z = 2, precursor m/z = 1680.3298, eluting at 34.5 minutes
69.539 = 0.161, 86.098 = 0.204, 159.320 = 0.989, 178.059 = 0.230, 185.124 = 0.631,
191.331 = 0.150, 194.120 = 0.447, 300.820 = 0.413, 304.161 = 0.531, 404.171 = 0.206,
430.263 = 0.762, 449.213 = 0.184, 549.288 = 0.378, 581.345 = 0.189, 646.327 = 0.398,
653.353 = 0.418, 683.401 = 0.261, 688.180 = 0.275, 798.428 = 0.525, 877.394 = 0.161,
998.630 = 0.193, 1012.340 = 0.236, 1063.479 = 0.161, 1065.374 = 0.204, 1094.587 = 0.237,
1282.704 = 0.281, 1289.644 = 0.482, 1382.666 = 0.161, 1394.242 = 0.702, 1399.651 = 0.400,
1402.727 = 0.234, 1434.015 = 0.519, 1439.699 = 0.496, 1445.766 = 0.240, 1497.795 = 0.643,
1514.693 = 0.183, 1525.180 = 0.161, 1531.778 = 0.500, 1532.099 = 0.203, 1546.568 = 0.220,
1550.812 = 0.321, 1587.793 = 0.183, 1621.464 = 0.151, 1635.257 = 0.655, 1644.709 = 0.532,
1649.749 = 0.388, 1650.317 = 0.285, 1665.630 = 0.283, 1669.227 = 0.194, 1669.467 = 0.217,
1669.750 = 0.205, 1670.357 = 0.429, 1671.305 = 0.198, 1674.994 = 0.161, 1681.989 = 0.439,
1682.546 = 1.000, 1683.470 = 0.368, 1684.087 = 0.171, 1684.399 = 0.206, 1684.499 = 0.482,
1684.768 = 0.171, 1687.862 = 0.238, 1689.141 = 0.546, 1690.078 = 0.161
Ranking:
- LADLC[+57.0215]TGLQGFLIFHSFGGGTGSGFASLLMER, toss-up
Measured neutral mass: 3358.645 Da
Identified fragments:
69.539 = 0.161 = unknown, 86.098 = 0.204 = immonium L/I, 159.320 = 0.989 = unknown, 178.059 = 0.230 = unknown, 185.124 = 0.631 = b2,
191.331 = 0.150 = unknown, 194.120 = 0.447 = unknown, 300.820 = 0.413 = unknown, 304.161 = 0.531 = y2, 404.171 = 0.206 = unknown,
430.263 = 0.762 = unknown, 449.213 = 0.184 = unknown, 549.288 = 0.378 = unknown, 581.345 = 0.189 = unknown, 646.327 = 0.398 = unknown,
653.353 = 0.418 = unknown, 683.401 = 0.261 = unknown, 688.180 = 0.275 = unknown, 798.428 = 0.525 = unknown, 877.394 = 0.161 = unknown,
998.630 = 0.193 = unknown, 1012.340 = 0.236 = unknown, 1063.479 = 0.161 = unknown, 1065.374 = 0.204 = unknown, 1094.587 = 0.237 = unknown,
1282.704 = 0.281 = unknown, 1289.644 = 0.482 = b12, 1382.666 = 0.161 = y14, 1394.242 = 0.702 = unknown, 1399.651 = 0.400 = unknown,
1402.727 = 0.234 = b13, 1434.015 = 0.519 = unknown, 1439.699 = 0.496 = y15, 1445.766 = 0.240 = unknown, 1497.795 = 0.643 = unknown,
1514.693 = 0.183 = unknown, 1525.180 = 0.161 = unknown, 1531.778 = 0.500 = b14-H2O, 1532.099 = 0.203 = unknown, 1546.568 = 0.220 = unknown,
1550.812 = 0.321 = unknown, 1587.793 = 0.183 = unknown, 1621.464 = 0.151 = unknown, 1635.257 = 0.655 = unknown, 1644.709 = 0.532 = unknown,
1649.749 = 0.388 = unknown, 1650.317 = 0.285 = unknown, 1665.630 = 0.283 = unknown, 1669.227 = 0.194 = unknown, 1669.467 = 0.217 = unknown,
1669.750 = 0.205 = unknown, 1670.357 = 0.429 = unknown, 1671.305 = 0.198 = precursor-H2O^2, 1674.994 = 0.161 = unknown, 1681.989 = 0.439 = unknown,
1682.546 = 1.000 = unknown, 1683.470 = 0.368 = unknown, 1684.087 = 0.171 = unknown, 1684.399 = 0.206 = unknown, 1684.499 = 0.482 = unknown,
1684.768 = 0.171 = unknown, 1687.862 = 0.238 = unknown, 1689.141 = 0.546 = unknown, 1690.078 = 0.161 = unknown

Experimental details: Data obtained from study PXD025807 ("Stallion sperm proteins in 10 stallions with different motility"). Species sampled: Equus caballus. Sample conditions: material: spermatozoa; method: reversed-phase UHPLC, positive ESI, Q-TOF, auto MS/MS, label-free. Digestion enzyme: trypsin. The peptide ions were fragmented by CID.